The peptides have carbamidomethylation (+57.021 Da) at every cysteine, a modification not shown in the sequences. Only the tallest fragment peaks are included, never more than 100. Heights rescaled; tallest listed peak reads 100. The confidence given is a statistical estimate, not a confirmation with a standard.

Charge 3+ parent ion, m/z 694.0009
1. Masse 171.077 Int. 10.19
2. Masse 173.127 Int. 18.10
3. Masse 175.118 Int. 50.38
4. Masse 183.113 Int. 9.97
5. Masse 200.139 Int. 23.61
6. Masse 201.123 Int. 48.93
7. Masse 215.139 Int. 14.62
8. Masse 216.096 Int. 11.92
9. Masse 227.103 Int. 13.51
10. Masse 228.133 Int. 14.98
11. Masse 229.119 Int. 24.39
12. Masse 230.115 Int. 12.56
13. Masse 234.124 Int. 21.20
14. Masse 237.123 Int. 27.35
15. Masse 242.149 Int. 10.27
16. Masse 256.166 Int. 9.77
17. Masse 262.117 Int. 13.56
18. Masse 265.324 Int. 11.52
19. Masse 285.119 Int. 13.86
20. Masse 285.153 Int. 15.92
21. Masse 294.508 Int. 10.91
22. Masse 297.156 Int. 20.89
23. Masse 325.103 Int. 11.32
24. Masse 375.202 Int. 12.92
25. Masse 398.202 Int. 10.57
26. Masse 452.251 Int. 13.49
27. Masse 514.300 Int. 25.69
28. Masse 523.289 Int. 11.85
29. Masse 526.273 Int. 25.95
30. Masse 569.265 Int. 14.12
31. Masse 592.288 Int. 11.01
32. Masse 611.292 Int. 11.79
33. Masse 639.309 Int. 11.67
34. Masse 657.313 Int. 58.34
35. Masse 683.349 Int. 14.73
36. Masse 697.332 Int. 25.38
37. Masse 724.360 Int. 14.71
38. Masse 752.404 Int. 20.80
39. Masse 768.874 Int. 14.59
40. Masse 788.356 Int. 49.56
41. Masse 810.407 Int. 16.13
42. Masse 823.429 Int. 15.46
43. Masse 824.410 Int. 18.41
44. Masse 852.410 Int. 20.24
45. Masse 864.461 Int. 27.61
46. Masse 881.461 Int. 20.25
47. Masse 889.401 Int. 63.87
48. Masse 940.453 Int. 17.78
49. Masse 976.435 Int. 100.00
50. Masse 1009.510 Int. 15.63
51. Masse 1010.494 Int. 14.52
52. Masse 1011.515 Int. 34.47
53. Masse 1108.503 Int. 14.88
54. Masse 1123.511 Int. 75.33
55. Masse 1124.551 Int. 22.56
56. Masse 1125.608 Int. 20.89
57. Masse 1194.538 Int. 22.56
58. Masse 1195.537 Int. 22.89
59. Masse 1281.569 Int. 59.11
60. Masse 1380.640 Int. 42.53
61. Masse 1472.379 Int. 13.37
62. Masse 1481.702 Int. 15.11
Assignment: LSNTQGVVSAFSTMMS[Formyl]VHR [good, 85%]; else none of these [speculative, 15%]
Modified residues: formylation on S16
Formula: C87H142N26O29S2
Theoretical neutral mass: 2078.9877 Da
Share of listed intensity explained: 54%
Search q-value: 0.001
Taxon: Homo sapiens
Observed mass: 2078.981 Da
Residues whose order the peaks leave open: L1-S2, N3-Q5, G6-V7, S16-H18
Peak identities:
173.127,a_2
175.118,y_1
183.113,b_2-H2O
201.123,b_2
216.096,internal NT
230.115,internal TQ
256.166,internal GVV
285.153,internal QGV
297.156,b_3-H2O
398.202,b_4-H2O
526.273,y_4
639.309,y_5-H2O
657.313,y_5
768.874,y_14^2+
788.356,y_6
889.401,y_7
940.453,y_17^2+
976.435,y_8
1123.511,y_9
1194.538,y_10
1195.537,y_10 M+1
1281.569,y_11
1380.640,y_12

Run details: The biological source of the sample is Homo sapiens. Peptides were produced with trypsin as the protease. Instrument = Orbitrap Fusion Lumos.